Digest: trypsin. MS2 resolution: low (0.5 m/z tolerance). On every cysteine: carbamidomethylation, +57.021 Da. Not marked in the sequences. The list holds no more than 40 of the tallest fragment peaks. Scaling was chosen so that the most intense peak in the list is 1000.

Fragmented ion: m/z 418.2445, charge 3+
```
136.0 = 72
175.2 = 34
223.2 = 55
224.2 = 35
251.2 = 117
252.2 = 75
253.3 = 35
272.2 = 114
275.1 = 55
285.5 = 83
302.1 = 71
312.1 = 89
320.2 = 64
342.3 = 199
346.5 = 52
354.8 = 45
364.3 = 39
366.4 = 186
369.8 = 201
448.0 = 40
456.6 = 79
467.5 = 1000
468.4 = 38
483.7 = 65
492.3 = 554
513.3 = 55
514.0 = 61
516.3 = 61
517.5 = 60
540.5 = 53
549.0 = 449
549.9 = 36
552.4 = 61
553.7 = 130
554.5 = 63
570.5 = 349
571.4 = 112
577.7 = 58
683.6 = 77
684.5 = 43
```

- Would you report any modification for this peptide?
  Yes, the peptide bears formylation on the N-terminus.

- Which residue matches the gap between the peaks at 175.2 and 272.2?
  The difference is 97.0, which corresponds to proline (P), residue mass 97.1.

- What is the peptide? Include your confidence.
  1) (fo)-QYLHIGLKPR [85%]

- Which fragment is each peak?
  y8²⁺ 467.5; y9²⁺ 549.0; y5 or b4 570.5; y6²⁺ or b5²⁺ 342.3; y9³⁺ 366.4; y2 272.2; y8³⁺ 312.1; y5²⁺ or b4²⁺ 285.5; b2 320.2; b4-H2O 552.4; y1 175.2

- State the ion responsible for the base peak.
  The signal at m/z 467.5 is annotated y8²⁺: the last 8 residues (LHIGLKPR), charge 2+.